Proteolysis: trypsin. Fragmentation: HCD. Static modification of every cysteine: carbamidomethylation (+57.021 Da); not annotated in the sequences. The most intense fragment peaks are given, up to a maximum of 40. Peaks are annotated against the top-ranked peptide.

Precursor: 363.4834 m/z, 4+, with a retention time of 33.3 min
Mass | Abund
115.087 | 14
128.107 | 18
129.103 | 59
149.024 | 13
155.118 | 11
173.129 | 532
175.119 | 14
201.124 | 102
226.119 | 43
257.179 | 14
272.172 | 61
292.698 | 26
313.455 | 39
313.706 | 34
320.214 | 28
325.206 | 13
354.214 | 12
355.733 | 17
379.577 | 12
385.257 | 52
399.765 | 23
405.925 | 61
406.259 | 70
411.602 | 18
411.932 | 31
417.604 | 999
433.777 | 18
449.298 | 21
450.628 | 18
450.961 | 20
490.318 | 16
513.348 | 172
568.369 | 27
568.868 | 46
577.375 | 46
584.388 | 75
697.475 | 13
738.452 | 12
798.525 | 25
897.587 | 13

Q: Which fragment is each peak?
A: [(173.13, "a2"), (175.12, "y1"), (201.12, "b2"), (226.12, "internal PQ"), (257.18, "y4++"), (272.17, "y2"), (292.70, "y5++"), (313.46, "y11++++"), (313.71, "y11++++ 13C"), (354.21, "internal PQK"), (385.26, "y3"), (399.77, "y7++"), (417.60, "y11+++"), (449.30, "y8++"), (450.63, "y12+++"), (450.96, "y12+++ 13C"), (513.35, "y4"), (568.37, "y10-H2O++"), (568.87, "y10-NH3++"), (577.38, "y10++"), (584.39, "y5"), (697.48, "y6"), (798.53, "y7"), (897.59, "y8")]

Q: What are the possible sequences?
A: TVPQKVTIAKIPR
Match confidence: confident, 99%